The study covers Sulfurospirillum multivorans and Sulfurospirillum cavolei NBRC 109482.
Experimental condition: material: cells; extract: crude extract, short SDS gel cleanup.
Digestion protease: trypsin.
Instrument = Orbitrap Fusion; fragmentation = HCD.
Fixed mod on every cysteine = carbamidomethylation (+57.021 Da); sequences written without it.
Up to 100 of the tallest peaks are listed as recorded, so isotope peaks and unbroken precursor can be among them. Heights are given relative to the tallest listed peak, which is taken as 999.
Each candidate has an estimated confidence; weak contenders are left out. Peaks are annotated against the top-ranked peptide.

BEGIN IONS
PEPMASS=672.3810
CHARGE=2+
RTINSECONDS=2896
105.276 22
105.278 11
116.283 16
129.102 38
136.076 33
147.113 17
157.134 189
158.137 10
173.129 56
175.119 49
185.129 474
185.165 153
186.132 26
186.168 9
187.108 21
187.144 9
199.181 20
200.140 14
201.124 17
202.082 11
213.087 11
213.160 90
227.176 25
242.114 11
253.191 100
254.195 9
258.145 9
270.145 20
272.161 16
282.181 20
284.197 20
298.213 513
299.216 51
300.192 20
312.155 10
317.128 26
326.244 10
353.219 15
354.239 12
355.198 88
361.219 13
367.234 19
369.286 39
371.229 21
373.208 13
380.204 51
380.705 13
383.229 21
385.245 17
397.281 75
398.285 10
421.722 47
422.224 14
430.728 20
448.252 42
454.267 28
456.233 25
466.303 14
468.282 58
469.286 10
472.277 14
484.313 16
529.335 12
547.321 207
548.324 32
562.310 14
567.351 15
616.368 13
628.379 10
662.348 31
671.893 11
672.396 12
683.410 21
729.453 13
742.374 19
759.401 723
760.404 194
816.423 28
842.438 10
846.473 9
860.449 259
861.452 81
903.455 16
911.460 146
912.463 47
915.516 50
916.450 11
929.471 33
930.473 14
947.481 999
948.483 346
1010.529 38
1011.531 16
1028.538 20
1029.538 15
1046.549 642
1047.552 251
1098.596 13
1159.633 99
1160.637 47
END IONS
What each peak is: 157.134 (a2) | 158.137 (a2+i) | 175.119 (y1) | 185.129 (b2) | 185.165 (internal IV-CO) | 186.132 (b2+i) | 186.168 (internal IV-CO+i) | 187.108 (internal VS) | 199.181 (internal LI-CO) | 213.087 (internal PD) | 213.160 (internal IV) | 227.176 (internal LI) | 282.181 (internal IVS-H2O) | 298.213 (b3) | 299.216 (b3+i) | 300.192 (internal IVS) | 312.155 (internal PDV) | 326.244 (internal LIV) | 361.219 (y3) | 369.286 (a4) | 373.208 (internal VSSV) | 380.204 (y7^2) | 380.705 (y7^2+i) | 397.281 (b4) | 398.285 (b4+i) | 421.722 (y8-H2O^2) | 422.224 (y8-H2O^2+i) | 430.728 (y8^2) | 448.252 (y4) | 466.303 (b5-H2O) | 484.313 (b5) | 547.321 (y5) | 548.324 (y5+i) | 567.351 (b6-H2O) | 662.348 (y6) | 742.374 (y7-NH3) | 759.401 (y7) | 760.404 (y7+i) | 842.438 (y8-H2O) | 860.449 (y8) | 861.452 (y8+i) | 929.471 (y9-H2O) | 930.473 (y9-H2O+i) | 947.481 (y9) | 948.483 (y9+i) | 1028.538 (y10-H2O) | 1029.538 (y10-H2O+i) | 1046.549 (y10) | 1047.552 (y10+i) | 1159.633 (y11) | 1160.637 (y11+i)
Candidate peptides: {"ALIVSTPDVSSVR": "99%"}
Formula: C58H102N16O20; Theoretical neutral mass: 1342.7456 Da; Bonds covered: 10 of 12; Source protein: Septum site-determining protein MinD (minD, A0AA86DZ40); Organism: Sulfurospirillum multivorans; Precursor neutral mass: 1342.747 Da